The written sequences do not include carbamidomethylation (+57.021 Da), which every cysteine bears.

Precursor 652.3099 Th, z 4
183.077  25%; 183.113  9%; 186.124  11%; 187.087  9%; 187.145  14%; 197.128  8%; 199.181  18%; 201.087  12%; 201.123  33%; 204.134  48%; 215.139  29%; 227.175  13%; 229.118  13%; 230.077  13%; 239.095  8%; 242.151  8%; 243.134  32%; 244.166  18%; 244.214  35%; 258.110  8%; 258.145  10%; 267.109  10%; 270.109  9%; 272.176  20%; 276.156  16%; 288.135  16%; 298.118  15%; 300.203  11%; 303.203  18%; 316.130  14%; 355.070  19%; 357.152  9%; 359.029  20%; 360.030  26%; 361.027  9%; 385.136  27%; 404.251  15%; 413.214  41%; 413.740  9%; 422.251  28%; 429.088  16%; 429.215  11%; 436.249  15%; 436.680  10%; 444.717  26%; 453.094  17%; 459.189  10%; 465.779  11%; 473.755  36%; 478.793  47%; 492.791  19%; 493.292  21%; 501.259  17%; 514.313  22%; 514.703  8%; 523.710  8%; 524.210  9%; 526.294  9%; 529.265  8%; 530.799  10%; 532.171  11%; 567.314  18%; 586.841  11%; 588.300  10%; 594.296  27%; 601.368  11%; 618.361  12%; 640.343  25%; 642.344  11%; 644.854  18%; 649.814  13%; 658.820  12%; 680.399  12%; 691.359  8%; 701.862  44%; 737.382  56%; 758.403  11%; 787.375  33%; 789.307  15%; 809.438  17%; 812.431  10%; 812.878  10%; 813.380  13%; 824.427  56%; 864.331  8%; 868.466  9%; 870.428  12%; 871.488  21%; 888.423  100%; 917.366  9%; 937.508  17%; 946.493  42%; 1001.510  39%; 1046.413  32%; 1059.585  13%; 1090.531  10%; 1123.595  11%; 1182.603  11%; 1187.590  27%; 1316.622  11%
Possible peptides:
1) EASDM[+15.9949]KEQELLEWITM[+15.9949]NLHEK - almost certain, 99%
PTMs: oxidation on M5 and oxidation on M16; Formula: C111H176N28O40S2; Monoisotopic mass: 2605.2040 Da; Share of listed intensity explained: 36%; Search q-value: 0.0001; Protein: Long-chain-fatty-acid--CoA ligase, putative (EHI_029050, C4M4W9); Residues: 538-558
Ions assigned:
- 183.08: b2-H2O
- 201.09: b2
- 258.15: y2-H2O
- 270.11: b3-H2O
- 276.16: y2
- 385.14: b4-H2O
- 413.21: y3
- 429.22: internal-LEW
- 444.72: y7++
- 459.19: b8-H2O++
- 501.26: y8++
- 523.71: b9-H2O++
- 524.21: b9-H2O++ isotope
- 526.29: y4
- 532.17: b5-H2O
- 594.30: y9++
- 640.34: y5
- 649.81: y10-H2O++
- 658.82: y10++
- 787.38: y6
- 789.31: b7-H2O
- 824.43: y7-CH4SO
- 888.42: y7
- 917.37: b8-H2O
- 937.51: y8-CH4SO
- 1001.51: y8
- 1046.41: b9-H2O
- 1123.60: y9-CH4SO
- 1187.59: y9
- 1316.62: y10

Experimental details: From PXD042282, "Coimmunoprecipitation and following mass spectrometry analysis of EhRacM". Species: Entamoeba histolytica HM-1:IMSS. Sample details: strain: HM-1:IMSS; material: trophozoites; genotype: HA-EhRacM overexpression; treatment: DSP crosslinking; medium: BIS medium; extract: anti-HA co-immunoprecipitation eluate. Peptides were generated by digestion with trypsin. Recorded on Orbitrap Fusion Lumos.